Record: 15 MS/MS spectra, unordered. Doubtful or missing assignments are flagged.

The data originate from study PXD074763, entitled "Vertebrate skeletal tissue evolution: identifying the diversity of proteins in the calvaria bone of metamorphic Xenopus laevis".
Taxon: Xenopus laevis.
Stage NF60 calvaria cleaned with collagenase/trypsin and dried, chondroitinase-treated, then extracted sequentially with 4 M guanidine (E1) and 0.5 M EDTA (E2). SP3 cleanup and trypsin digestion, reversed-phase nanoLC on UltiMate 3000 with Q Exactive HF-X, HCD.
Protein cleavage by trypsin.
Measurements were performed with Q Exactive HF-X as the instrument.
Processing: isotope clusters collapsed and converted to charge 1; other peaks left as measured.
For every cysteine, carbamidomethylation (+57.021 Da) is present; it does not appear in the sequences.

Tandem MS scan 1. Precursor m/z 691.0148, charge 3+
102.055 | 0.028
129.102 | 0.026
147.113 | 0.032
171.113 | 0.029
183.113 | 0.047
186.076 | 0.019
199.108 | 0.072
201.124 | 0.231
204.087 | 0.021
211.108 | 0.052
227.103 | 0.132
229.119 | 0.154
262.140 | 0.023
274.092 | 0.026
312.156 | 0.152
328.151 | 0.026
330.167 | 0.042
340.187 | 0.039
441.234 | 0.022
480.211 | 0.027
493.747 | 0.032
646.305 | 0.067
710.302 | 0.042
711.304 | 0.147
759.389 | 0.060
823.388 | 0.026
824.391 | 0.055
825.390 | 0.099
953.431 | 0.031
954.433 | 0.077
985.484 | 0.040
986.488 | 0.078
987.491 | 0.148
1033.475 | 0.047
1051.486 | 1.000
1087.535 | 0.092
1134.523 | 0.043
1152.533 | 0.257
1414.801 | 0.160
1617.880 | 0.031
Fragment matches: none
Top candidate: no confident match

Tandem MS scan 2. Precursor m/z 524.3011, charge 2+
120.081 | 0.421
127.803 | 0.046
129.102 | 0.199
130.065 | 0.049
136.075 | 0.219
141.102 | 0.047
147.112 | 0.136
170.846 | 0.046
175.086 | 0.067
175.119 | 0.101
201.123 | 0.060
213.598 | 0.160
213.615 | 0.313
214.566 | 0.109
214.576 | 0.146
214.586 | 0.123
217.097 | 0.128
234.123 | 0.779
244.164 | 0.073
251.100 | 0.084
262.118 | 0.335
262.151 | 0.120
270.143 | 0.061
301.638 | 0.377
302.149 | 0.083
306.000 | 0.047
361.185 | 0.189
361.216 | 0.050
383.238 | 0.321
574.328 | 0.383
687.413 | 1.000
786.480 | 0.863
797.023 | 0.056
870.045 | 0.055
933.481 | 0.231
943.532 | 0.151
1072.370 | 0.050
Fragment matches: {"175.12": "y1 +R", "262.15": "y2 +S", "361.22": "y3 +V", "574.33": "y5 +NV", "687.41": "y6 +I", "786.48": "y7 +V", "262.12": "b2 +NF", "361.19": "b3 +V", "234.12": "a2", "120.08": "immonium F"}
Top candidate: NFVINVVSR
Reliability: 90%
Mods: none
Intensity explained: 55%
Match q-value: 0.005
Residues the ladder does not order: N1-F2, N5-V6

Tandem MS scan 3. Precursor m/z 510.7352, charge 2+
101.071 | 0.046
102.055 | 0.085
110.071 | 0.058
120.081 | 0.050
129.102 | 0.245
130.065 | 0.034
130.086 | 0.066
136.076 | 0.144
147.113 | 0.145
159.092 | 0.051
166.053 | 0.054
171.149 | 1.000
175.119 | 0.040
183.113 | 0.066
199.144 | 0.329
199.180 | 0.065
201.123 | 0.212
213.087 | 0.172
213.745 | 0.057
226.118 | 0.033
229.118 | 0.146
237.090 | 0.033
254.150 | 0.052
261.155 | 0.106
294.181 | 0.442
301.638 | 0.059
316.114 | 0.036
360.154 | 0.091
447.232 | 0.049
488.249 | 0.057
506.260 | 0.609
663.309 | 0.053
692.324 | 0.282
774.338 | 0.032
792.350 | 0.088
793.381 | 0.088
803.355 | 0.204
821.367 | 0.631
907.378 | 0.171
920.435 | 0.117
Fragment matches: {"147.11": "y1 +K", "261.16": "y2 +N", "447.23": "y3 +W", "663.31": "y5 +SE", "792.35": "y6 +E", "907.38": "y7 +D", "229.12": "b2 +LD", "129.10": "y1-H2O", "130.09": "y1-NH3", "774.34": "y6-H2O", "201.12": "a2", "102.06": "immonium E", "159.09": "immonium W"}
Top candidate: LDESEWNK
Reliability: 95%
Mods: none
Intensity explained: 23%
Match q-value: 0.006
Protein match: Serpin domain-containing protein (XELAEV_18039571mg, A0A974C830)
Residues the ladder does not order: S4-E5

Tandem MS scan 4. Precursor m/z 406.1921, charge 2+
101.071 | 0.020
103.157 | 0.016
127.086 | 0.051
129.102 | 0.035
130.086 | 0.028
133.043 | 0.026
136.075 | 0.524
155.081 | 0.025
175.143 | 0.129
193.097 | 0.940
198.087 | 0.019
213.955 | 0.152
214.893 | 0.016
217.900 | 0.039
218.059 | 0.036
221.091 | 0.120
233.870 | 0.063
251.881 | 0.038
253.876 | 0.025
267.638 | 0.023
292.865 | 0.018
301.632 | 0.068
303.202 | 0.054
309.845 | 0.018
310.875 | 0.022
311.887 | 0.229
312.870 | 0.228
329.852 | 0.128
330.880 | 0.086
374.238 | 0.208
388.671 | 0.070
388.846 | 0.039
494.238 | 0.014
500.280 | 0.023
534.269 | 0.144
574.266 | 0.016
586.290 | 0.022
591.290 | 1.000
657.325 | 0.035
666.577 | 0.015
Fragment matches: none
Top candidate: no peptide assigned

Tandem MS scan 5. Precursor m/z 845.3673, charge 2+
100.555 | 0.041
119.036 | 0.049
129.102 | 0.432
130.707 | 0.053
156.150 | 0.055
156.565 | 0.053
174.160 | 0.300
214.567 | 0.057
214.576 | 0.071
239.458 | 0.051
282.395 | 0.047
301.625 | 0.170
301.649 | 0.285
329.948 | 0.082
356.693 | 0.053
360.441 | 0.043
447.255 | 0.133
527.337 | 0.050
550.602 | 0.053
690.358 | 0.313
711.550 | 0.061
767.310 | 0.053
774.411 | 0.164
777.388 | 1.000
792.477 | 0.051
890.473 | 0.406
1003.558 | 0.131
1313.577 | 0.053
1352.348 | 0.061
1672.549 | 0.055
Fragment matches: none
Top candidate: not identified

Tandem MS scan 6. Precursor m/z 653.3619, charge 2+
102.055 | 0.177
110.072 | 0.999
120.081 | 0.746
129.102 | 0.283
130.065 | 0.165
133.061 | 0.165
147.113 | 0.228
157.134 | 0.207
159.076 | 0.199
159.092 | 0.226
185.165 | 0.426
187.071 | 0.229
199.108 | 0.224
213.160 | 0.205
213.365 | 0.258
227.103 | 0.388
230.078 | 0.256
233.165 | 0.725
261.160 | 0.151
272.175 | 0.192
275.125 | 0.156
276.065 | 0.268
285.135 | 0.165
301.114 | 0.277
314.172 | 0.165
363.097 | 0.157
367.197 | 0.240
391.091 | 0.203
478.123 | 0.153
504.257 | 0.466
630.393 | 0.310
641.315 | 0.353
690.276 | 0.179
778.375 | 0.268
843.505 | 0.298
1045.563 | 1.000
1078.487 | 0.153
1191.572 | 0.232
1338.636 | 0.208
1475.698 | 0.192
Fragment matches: {"630.39": "y5", "843.51": "y7 +NV", "1045.56": "y9 +SD", "261.16": "b2 +FI", "233.17": "a2", "120.08": "immonium F"}
Top candidate: FISDNVLTQIR
Reliability: 55%

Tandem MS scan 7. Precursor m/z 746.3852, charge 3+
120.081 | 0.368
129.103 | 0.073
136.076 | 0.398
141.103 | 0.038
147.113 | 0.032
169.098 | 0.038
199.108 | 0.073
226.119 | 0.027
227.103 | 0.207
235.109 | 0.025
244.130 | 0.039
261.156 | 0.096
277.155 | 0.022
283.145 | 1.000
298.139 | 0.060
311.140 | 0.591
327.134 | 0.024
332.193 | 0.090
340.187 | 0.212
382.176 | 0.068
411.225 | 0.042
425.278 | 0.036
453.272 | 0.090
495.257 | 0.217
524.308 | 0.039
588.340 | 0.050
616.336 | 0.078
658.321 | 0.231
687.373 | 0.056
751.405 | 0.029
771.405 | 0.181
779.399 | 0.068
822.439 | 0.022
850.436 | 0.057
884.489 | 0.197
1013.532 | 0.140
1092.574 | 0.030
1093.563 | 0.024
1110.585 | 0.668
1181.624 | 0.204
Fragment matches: none
Top candidate: no confident match

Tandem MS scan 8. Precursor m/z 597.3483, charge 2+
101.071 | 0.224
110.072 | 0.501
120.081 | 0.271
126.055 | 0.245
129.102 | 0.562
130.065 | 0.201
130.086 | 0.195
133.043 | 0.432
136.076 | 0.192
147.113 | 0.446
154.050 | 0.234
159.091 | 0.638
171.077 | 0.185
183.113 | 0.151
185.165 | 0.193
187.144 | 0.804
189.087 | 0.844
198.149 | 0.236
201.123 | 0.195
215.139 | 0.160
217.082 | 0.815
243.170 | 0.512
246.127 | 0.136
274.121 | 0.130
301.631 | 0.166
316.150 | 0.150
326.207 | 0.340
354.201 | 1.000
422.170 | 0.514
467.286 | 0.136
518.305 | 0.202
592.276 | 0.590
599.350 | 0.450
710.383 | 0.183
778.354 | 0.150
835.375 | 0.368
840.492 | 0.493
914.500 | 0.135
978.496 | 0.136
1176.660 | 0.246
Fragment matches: none
Top candidate: no reliable match

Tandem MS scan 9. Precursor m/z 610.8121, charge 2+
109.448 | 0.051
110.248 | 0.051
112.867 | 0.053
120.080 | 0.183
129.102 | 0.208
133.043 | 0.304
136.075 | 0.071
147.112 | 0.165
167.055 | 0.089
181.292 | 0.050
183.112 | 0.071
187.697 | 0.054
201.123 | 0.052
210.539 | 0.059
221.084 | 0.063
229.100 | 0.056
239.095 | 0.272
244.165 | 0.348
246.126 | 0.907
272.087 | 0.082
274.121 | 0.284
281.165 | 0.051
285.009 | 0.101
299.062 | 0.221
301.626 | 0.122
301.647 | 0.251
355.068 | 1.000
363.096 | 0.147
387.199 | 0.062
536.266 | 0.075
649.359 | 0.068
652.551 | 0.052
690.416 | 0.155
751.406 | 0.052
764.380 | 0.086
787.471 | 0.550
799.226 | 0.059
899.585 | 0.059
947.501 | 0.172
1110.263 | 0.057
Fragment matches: {"147.11": "y1 +K", "690.42": "y6", "787.47": "y7 +P", "947.50": "y8 +C", "274.12": "b2 +CI", "129.10": "y1-H2O", "133.04": "a1", "246.13": "a2", "136.08": "immonium Y"}
Top candidate: CICPPGYLLK
Reliability: 85%
Mods: only the fixed ones
Intensity explained: 41%
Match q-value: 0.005
Residues the ladder does not order: C1-I2, P5-L9

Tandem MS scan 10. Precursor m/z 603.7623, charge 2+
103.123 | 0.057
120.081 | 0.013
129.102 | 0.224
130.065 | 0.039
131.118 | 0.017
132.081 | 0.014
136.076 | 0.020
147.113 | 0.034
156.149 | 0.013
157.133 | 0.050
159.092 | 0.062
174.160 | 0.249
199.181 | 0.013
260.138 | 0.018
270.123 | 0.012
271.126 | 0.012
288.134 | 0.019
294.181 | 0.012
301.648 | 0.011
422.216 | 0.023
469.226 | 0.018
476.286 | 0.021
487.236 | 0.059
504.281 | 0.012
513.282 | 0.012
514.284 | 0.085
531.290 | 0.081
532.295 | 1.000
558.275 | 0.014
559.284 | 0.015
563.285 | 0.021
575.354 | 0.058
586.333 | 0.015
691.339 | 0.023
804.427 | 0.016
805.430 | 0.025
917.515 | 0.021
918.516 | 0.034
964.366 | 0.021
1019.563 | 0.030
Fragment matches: none
Top candidate: no confident match

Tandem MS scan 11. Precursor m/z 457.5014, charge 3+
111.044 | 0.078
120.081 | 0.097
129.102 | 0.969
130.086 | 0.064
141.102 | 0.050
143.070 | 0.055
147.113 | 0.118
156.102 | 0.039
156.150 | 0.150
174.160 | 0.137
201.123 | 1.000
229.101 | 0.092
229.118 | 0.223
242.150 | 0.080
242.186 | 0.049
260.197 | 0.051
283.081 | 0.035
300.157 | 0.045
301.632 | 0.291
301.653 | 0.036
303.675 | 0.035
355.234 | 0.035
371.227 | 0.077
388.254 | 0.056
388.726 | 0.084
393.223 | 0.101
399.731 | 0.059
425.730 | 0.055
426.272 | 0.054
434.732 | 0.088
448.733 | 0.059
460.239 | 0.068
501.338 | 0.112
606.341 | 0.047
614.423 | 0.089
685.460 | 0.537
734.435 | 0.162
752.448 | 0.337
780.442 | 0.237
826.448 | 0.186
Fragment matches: none
Top candidate: unassigned

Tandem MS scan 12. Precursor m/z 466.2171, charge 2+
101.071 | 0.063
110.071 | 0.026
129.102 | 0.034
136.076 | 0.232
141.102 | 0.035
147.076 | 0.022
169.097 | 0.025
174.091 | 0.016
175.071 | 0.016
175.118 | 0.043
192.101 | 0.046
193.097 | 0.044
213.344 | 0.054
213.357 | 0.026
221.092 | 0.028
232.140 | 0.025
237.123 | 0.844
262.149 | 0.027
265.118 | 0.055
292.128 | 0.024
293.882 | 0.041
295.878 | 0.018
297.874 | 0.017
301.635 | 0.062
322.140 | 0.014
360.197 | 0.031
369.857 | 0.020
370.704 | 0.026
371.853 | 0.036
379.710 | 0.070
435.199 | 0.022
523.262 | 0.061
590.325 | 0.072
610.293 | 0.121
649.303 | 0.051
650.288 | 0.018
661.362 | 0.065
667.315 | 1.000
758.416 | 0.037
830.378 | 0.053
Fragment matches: {"175.12": "y1 +R", "232.14": "y2 +G", "360.20": "y3 +Q", "523.26": "y4 +Y", "610.29": "y5 +S", "667.32": "y6 +G", "830.38": "y7 +Y", "265.12": "b2 +TY", "322.14": "b3 +G", "649.30": "y6-H2O", "650.29": "y6-NH3", "237.12": "a2", "193.10": "YG-CO internal", "221.09": "YG internal", "292.13": "YQ internal", "101.07": "immonium Q", "136.08": "immonium Y"}
Top candidate: TYGSYQGR
Reliability: 98%
Mods: none
Intensity explained: 77%
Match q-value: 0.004
Residues the ladder does not order: none

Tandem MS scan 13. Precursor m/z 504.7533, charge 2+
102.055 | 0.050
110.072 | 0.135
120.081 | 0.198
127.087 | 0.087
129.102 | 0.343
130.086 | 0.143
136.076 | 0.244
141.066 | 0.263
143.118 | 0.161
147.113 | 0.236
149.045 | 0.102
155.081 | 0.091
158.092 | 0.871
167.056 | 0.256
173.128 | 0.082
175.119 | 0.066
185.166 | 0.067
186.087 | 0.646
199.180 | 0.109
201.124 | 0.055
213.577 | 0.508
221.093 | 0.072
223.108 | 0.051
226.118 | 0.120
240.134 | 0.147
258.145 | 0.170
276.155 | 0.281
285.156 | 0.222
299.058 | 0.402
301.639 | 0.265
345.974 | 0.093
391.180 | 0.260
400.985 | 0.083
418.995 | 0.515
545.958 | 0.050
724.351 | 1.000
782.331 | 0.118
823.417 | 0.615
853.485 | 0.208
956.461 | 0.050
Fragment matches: {"147.11": "y1 +K", "276.16": "y2 +E", "391.18": "y3 +D", "724.35": "y6 +GYL", "823.42": "y7 +V", "186.09": "b2 +NA", "285.16": "b3 +V", "129.10": "y1-H2O", "130.09": "y1-NH3", "258.15": "y2-H2O", "158.09": "a2", "221.09": "GY internal", "102.06": "immonium E", "136.08": "immonium Y"}
Top candidate: NAVGYLDEK
Reliability: 80%

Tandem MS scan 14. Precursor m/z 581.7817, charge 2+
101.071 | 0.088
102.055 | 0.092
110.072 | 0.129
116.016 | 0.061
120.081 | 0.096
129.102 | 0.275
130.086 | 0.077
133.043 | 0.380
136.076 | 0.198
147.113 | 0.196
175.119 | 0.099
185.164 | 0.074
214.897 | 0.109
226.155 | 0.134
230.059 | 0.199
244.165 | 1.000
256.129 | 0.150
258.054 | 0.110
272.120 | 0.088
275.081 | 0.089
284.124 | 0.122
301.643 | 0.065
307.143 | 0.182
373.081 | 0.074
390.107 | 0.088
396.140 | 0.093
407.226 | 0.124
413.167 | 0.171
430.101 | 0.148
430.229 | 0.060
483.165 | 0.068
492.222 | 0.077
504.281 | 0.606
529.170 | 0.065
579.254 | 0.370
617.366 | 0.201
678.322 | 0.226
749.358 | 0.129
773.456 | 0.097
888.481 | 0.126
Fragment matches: none
Top candidate: no reliable match

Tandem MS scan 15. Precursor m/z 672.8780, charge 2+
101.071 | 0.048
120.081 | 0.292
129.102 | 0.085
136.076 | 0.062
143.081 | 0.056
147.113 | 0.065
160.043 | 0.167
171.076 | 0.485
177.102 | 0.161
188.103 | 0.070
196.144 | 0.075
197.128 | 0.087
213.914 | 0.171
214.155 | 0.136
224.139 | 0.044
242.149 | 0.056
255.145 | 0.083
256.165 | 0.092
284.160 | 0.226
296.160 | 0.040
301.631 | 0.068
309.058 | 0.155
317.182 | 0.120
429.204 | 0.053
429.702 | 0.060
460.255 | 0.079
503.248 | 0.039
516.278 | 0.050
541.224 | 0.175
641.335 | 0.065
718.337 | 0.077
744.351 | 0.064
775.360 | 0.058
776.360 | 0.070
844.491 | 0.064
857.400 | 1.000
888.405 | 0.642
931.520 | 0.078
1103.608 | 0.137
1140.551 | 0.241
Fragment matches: {"147.11": "y1 +K", "844.49": "y7", "931.52": "y8 +S", "1103.61": "y10 +AT", "242.15": "b2 +QI", "129.10": "y1-H2O", "224.14": "b2-H2O", "296.16": "b3-NH3", "101.07": "a1", "214.16": "a2"}
Top candidate: QIATSLQNLQTK
Reliability: 85%
Mods: none
Intensity explained: 13%
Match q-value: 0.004
Protein match: Vinculin (vcl.S, A0A8J0U1K5)
Residues the ladder does not order: Q1-I2, A3-T4, L6-T11